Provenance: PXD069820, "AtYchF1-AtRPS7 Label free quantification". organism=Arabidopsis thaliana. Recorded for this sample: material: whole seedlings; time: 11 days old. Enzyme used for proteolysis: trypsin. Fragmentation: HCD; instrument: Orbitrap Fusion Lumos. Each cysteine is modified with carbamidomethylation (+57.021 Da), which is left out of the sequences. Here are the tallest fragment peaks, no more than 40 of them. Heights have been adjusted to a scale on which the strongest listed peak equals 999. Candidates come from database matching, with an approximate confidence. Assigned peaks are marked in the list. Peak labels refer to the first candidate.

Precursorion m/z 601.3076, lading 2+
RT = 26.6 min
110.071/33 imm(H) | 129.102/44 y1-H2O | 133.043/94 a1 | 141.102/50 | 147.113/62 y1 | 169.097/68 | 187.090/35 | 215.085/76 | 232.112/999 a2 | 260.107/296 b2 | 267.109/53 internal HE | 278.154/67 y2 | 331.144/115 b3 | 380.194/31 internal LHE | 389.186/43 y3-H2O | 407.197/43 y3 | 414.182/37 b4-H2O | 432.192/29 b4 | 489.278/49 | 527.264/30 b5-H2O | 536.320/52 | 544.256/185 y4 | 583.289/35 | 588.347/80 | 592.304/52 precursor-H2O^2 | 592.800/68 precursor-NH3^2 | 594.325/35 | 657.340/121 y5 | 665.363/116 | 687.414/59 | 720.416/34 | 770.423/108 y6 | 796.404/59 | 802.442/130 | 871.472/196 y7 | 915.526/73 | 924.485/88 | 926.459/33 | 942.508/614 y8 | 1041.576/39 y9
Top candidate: CVATLLHEMK (secure, 99%)
Modifications: only the fixed ones | Chemical formula: C51H88N14O15S2 | Monoisotopic mass: 1200.5995 Da | Backbone bonds with an ion: 9 of 9 | Observed mass: 1200.601 Da
Another precursor seems to contribute: ASQLDVVVTNR/2 at m/z 601.33, with y4 489.278, y5 588.347, y6 687.414, y7 802.442, y8 915.526